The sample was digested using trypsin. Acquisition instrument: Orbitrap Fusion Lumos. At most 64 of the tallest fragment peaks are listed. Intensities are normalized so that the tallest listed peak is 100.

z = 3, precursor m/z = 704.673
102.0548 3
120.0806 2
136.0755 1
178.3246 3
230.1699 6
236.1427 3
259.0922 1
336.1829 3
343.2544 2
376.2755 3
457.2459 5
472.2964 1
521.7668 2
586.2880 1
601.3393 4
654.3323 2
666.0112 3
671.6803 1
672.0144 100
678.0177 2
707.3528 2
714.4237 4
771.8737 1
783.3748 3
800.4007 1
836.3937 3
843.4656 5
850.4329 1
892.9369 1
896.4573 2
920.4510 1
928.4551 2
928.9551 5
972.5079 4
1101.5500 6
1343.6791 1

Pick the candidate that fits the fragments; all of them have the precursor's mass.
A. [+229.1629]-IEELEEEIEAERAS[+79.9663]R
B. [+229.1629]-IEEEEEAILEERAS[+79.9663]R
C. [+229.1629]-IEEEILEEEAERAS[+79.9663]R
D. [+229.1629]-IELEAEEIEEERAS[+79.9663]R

Choose A, [+229.1629]-IEELEEEIEAERAS[+79.9663]R.

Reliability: very strong
Peak labels:
b(1) 343.2544
b(2) 472.2964
b(3) 601.3393
b(4) 714.4237
b(5) 843.4656
b(6) 972.5079
b(7) 1101.5500
b(9) 1343.6791
b(12)^2+ 850.4329
y(4)-H3PO4^2+ 236.1427
y(6)-H3PO4^2+ 336.1829
y(7)-H3PO4 800.4007
y(8)-H3PO4^2+ 457.2459
y(9)-H3PO4^2+ 521.7668
y(10)-H3PO4^2+ 586.2880
y(12)-H3PO4^2+ 707.3528
y(13)-H3PO4^2+ 771.8737
y(14)-H3PO4^2+ 836.3937
p-H3PO4^3+ 672.0144
internal EE 259.0922
imm. E 102.0548
intact tag 230.1699